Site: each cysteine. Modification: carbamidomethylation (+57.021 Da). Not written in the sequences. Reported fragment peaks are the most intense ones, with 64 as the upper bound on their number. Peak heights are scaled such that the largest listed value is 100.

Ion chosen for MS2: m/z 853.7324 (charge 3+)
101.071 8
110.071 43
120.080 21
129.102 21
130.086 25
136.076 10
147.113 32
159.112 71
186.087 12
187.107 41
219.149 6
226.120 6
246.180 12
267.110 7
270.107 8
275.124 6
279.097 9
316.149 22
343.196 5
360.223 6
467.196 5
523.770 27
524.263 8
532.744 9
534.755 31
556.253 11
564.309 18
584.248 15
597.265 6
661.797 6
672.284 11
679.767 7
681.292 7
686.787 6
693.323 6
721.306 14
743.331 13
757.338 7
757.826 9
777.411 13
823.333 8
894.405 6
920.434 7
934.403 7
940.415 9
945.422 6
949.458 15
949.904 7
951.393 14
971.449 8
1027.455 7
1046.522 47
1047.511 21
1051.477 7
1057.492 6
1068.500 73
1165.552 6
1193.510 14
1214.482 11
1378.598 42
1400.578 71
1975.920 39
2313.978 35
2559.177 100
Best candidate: no confident match

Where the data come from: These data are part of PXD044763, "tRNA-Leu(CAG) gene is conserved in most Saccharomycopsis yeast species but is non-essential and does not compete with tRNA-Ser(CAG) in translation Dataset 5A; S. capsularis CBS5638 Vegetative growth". Sample source (organism): Saccharomycopsis capsularis. Sample details: strain: CBS5638; material: cells; time: 3 days (vegetative growth); medium: YPD agar. Proteolytic enzyme: trypsin. Instrument for these spectra: Q Exactive. The peak lists were processed by MaxQuant, which moves fragments of known charge to their 1+ m/z.